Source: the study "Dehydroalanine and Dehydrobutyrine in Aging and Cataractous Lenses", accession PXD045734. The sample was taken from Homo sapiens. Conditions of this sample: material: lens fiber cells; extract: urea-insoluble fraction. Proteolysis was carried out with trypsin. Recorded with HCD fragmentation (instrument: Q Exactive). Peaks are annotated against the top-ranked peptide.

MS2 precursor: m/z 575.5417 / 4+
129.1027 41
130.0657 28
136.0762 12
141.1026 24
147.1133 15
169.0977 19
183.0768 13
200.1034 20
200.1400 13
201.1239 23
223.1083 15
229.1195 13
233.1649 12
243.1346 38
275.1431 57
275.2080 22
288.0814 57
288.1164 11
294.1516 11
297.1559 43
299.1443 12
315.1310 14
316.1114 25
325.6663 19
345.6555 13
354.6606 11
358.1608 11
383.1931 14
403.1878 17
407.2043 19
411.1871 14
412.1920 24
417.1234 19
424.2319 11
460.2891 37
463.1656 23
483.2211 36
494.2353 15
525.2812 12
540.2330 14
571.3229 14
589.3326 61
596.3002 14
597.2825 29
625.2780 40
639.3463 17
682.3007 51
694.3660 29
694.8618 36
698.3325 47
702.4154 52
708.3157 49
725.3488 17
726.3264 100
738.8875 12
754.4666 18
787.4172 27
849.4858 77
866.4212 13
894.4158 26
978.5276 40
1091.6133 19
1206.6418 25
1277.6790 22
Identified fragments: 147.1133 y(1), 275.2080 y(2), 460.2891 y(4), 589.3326 y(5), 702.4154 y(6), 849.4858 y(7), 978.5276 y(8), 1091.6133 y(9), 1206.6418 y(10), 1277.6790 y(11), 639.3463 y(11)++, 738.8875 y(13)++, 787.4172 y(14)++, 525.2812 y(14)+++, 407.2043 b(3), 494.2353 b(4), 625.2780 b(5), 726.3264 b(6), 412.1920 b(7)++, 894.4158 b(8), 129.1027 y(1)-H2O, 571.3229 y(5)-H2O, 694.3660 y(12)-H2O++, 694.8618 y(12)-NH3++, 708.3157 b(6)-H2O, 354.6606 b(6)-H2O++, 403.1878 b(7)-H2O++, 223.1083 a(2), 597.2825 a(5), 698.3325 a(6), 866.4212 a(8), 141.1026 internal PA-CO, 169.0977 internal PA, 200.1034 internal AQ, 200.1400 internal AK, 201.1239 internal DL-CO, 229.1195 internal DL, 243.1346 internal LE, 297.1559 internal PAQ, 315.1310 internal QAD, 358.1608 internal DLE, 483.2211 internal PAQAD, 136.0762 immonium Y
Peptide: SYRSMTPAQADLEFLENAKK
Est. probability: 99%
Modifications: none
Precursor error: +2.7 ppm
Cleavages seen: 16 of 19
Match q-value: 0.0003
Taxon: Homo sapiens
Residues the ladder does not order: S1-R3, N17-A18